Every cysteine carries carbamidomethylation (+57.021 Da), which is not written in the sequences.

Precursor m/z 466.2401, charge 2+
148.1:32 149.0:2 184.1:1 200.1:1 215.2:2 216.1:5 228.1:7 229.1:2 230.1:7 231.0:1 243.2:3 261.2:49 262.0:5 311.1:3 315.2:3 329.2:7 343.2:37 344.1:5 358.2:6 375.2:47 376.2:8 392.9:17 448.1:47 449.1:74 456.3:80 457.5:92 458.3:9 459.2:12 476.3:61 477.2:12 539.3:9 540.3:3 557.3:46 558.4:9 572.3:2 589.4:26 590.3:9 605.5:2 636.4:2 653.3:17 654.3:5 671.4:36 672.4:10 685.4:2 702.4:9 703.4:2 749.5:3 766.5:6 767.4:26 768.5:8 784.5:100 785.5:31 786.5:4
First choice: NDILTNLE (confidence 99%)
Mods: none | Elemental formula: C39H66N10O16 | Precursor mass error: -0.2 ppm | Backbone bonds with an ion: 6 of 7 | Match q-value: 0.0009 | Observed mass: 930.466 Da | Order not shown by the fragments: N1-D2
Assignments:
148.1 → y1
230.1 → b2
243.2 → y2-H2O
261.2 → y2
315.2 → a3
343.2 → b3
358.2 → y3-NH3
375.2 → y3
376.2 → y3 M+1
456.3 → b4
457.5 → p-H2O²⁺
459.2 → y4-NH3
476.3 → y4
477.2 → y4 M+1
539.3 → b5-H2O
557.3 → b5
558.4 → b5 M+1
572.3 → y5-NH3
589.4 → y5
590.3 → y5 M+1
653.3 → b6-H2O
671.4 → b6
672.4 → b6 M+1
685.4 → y6-NH3
702.4 → y6
703.4 → y6 M+1
766.5 → b7-H2O
767.4 → b7-NH3
768.5 → b7-NH3 M+1
784.5 → b7
785.5 → b7 M+1

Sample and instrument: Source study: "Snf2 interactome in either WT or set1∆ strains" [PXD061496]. Source organism: Saccharomyces cerevisiae. Sample conditions: material: Snf2-GFP affinity purification; extract: GFP nanobody pull-down, in-gel trypsin digest. Enzyme: trypsin. Run on Orbitrap Fusion. Fragment masses are of low resolution, good to about 0.5 m/z.